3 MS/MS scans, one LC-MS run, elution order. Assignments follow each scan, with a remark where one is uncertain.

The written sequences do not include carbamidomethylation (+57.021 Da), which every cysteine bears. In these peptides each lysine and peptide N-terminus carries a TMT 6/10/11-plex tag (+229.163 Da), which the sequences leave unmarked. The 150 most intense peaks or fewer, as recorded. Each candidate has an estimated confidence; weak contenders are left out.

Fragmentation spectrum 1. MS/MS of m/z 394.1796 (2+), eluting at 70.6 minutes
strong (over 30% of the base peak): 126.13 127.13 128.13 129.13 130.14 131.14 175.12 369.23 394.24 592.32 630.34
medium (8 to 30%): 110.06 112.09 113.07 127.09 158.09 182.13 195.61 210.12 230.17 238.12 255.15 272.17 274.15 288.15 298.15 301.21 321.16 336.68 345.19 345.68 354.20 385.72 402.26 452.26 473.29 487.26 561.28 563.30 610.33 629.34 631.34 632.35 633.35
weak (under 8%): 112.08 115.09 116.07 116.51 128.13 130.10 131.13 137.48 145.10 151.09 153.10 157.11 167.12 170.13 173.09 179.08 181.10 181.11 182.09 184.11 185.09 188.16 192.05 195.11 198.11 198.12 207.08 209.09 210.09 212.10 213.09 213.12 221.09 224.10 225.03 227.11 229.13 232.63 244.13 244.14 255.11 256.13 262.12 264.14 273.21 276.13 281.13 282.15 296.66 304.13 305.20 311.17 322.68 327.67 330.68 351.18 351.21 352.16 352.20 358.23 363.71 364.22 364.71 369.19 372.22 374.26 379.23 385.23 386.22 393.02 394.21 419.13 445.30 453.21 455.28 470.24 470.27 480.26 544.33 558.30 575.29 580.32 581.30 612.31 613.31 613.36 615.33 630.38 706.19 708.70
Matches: not identified
Precursor neutral mass: 786.345 Da

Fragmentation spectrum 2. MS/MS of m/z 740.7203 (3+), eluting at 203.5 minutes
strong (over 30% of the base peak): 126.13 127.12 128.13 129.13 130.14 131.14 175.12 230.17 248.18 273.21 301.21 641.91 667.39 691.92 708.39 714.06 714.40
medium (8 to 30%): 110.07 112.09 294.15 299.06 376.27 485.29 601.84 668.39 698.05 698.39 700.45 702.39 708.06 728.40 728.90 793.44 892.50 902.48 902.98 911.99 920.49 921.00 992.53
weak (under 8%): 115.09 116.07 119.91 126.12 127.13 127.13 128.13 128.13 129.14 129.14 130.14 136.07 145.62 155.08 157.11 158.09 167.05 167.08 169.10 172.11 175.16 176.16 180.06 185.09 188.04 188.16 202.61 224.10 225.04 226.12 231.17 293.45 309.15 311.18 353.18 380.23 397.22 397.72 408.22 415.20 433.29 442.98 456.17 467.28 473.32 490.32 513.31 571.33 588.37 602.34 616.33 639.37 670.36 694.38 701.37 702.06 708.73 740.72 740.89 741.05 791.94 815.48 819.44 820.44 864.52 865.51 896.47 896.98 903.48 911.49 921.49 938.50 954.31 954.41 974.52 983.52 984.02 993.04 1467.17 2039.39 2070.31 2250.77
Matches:
1) APSPGPGVPGRPSS(ph)PGPGAIR [0.80]
2) APSPGPGVPGRPS(ph)SPGPGAIR [0.10]
The doubt is over which residue is modified.
Precursor neutral mass: 2219.139 Da
Identified fragments (top candidate): immonium R-NH3 at 112.09, reporter ion at 126.12, reporter ion at 126.13, reporter ion at 127.12, reporter ion at 127.13, reporter ion at 127.13, reporter ion at 128.13, reporter ion at 128.13, reporter ion at 128.13, reporter ion at 129.13, reporter ion at 129.14, reporter ion at 129.14, reporter ion at 130.14, reporter ion at 130.14, reporter ion at 131.14, y1-H2O+ at 157.11, y1-NH3+ at 158.09, y1+ at 175.12, internal PGA at 226.12, tag ion at 230.17, tag ion iso1 at 231.17, a1+ at 273.21, b1+ at 301.21, internal PGPG at 309.15, internal PGR at 311.18, internal PGPGV at 408.22, b3-H2O+ at 467.28, b3+ at 485.29, y5+ at 513.31, b11++ at 601.84, b11++ iso1 at 602.34, b5+ at 639.37, y7+ at 667.39, y7+ iso1 at 668.39, prec-H3PO4+++ at 708.06, b14-H3PO4++ at 728.40, b14-H3PO4++ iso1 at 728.90, prec+++ at 740.72, prec+++ iso1 at 741.05, b7+ at 793.44, y18-H3PO4++ at 819.44, b8+ at 892.50, y20-H3PO4++ at 911.49, y10-H3PO4+ at 920.49, y10-H3PO4+ iso1 at 921.49, b20-H3PO4++ at 974.52

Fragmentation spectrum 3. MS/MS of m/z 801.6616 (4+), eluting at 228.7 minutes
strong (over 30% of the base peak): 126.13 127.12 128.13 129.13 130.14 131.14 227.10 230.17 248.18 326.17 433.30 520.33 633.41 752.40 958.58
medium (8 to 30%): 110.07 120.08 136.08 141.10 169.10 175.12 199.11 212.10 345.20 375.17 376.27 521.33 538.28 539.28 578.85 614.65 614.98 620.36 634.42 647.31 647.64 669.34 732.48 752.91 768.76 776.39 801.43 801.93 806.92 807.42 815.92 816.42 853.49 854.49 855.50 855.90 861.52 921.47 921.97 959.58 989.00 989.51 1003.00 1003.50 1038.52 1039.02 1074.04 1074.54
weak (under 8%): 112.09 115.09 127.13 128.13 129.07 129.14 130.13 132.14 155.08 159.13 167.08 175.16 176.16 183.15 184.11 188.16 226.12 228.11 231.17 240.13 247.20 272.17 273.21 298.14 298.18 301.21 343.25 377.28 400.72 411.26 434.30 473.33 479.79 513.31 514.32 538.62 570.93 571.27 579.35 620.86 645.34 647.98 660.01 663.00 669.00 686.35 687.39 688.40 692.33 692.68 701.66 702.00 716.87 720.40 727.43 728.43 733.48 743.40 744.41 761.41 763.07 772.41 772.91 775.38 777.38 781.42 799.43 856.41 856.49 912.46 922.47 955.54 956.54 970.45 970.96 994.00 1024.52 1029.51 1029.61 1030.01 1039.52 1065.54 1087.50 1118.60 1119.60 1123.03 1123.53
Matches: no reliable match
Precursor neutral mass: 3202.617 Da

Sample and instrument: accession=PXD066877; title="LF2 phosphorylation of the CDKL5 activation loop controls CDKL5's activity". Sample: Chlamydomonas reinhardtii. The sample: method: TMT 6-plex, Q Exactive Plus. The peptides result from digestion with trypsin. Fragmentation = HCD.